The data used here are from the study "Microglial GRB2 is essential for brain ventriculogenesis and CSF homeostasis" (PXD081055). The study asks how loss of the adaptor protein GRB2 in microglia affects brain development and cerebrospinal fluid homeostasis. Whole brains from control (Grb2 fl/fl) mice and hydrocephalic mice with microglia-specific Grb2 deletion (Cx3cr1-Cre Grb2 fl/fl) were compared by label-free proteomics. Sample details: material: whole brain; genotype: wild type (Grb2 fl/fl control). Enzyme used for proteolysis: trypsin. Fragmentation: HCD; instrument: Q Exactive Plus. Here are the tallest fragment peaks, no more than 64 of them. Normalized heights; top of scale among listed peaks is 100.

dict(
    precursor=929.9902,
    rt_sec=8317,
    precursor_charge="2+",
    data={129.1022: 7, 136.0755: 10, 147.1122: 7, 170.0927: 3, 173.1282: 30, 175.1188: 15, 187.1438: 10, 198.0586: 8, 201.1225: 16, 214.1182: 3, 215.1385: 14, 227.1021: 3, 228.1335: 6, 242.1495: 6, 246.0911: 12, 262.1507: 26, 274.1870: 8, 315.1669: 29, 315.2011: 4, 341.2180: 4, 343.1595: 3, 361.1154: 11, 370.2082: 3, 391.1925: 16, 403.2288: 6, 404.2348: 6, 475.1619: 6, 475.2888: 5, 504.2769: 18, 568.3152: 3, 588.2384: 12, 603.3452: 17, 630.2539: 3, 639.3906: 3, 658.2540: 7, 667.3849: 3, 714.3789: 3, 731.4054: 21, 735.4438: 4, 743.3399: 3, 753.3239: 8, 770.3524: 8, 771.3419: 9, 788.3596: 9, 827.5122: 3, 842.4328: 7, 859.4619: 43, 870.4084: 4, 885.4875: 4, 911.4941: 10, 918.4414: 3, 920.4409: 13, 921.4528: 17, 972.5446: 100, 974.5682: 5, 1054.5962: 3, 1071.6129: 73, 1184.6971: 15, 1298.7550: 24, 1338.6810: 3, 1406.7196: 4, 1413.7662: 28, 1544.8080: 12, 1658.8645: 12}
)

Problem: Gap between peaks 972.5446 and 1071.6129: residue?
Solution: The interval measures 99.0683 and matches valine (V), residue mass 99.0684.

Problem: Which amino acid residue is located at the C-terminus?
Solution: The residue is arginine (R).

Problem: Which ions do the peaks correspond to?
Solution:
y8	972.5446
y9	1071.6129
y7	859.4619
a2	173.1282
b3	315.1669
y12	1413.7662
y2	262.1507
y6	731.4054
y4	504.2769
y5	603.3452
y3	391.1925
b2	201.1225
y1	175.1188
y10	1184.6971
y13	1544.8080
int NM	246.0911
y14	1658.8645
int NMD	361.1154
b7	788.3596
b7-H2O	770.3524
y7-NH3	842.4328
b6-NH3	658.2540
int NL	228.1335
int NMDN	475.1619
int LQ	242.1495
b8-NH3	870.4084
int VLQ	341.2180
y6-NH3	714.3789
y9-NH3	1054.5962
int VN	214.1182
b12-NH3	1338.6810
int DNL	343.1595
int LQQ	370.2082

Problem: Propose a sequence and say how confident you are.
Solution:
1. TVNMDNLVLQQVLESR | 99%

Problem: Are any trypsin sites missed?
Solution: Count: 0.